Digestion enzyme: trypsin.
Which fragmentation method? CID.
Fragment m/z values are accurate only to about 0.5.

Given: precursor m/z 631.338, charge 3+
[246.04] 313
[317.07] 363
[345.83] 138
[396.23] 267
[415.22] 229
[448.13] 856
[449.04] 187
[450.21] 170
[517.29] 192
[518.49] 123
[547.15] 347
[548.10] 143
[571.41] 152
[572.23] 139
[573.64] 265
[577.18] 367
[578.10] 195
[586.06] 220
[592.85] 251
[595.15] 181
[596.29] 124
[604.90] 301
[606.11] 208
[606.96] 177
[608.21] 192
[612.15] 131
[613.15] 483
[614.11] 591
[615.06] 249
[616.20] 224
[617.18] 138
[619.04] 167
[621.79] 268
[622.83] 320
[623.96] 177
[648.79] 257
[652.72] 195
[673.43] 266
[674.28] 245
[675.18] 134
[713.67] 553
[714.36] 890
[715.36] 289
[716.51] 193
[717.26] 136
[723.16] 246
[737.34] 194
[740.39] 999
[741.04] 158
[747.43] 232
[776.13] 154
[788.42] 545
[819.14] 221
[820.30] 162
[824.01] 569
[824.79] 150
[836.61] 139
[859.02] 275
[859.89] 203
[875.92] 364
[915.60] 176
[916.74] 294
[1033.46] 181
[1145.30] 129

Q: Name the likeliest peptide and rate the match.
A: AALSAMASVTEILSVMAAR - 0.99

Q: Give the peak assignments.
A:
y2: 246.04
y3: 317.07
y4: 448.13
y4 iso1: 449.04
y5: 547.15
y5 iso1: 548.10
y11(2+): 595.15
b14(2+): 673.43
b15(2+): 723.16
y7: 747.43
b16(2+): 788.42
y16(2+): 819.14
b17(2+): 824.01
y17(2+): 875.92
b12: 1145.30